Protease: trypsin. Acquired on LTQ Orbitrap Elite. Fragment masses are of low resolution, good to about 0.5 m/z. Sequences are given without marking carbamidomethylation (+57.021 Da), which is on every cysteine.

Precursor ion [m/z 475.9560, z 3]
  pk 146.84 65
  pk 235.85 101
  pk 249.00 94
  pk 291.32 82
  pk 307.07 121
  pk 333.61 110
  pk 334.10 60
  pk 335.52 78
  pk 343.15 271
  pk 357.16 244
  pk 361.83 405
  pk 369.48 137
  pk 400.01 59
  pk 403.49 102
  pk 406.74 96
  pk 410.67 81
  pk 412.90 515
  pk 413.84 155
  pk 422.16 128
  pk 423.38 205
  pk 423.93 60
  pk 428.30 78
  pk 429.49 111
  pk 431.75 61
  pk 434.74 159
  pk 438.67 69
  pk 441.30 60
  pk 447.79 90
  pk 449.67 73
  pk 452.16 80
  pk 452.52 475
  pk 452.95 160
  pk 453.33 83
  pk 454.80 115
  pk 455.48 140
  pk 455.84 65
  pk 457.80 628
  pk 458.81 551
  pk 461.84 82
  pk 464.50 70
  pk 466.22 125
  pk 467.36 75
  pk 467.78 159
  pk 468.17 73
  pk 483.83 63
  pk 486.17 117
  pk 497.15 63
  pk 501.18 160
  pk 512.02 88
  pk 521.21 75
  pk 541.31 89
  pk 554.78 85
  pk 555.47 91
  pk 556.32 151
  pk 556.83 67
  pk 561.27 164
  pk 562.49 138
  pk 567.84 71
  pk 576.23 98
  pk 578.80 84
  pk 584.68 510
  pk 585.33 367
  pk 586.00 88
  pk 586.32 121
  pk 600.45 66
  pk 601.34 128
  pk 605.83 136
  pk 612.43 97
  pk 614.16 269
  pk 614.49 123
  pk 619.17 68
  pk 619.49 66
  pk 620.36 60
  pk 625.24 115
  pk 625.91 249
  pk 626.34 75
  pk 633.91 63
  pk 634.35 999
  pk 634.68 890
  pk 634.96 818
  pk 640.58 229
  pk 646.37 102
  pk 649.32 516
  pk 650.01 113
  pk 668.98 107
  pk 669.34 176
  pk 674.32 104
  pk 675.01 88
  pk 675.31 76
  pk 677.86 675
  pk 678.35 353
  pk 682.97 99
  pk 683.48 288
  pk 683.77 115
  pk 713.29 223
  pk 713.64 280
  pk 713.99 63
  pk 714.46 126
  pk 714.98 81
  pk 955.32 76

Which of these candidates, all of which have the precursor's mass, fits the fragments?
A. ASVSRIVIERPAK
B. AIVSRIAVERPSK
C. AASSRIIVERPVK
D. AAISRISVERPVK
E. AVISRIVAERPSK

Final answer: A, ASVSRIVIERPAK.

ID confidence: very strong
Assigned peaks: 406.74 y7++ | 541.31 y9++ | 584.68 y10++ | 634.35 y11++ | 677.86 y12++ | 452.52 y12+++ | 501.18 b5+ | 614.16 b6+ | 955.32 b9+ | 556.32 b10++ | 640.58 b12++ | 357.16 y6++ or b7++ | 713.29 y6+ or b7+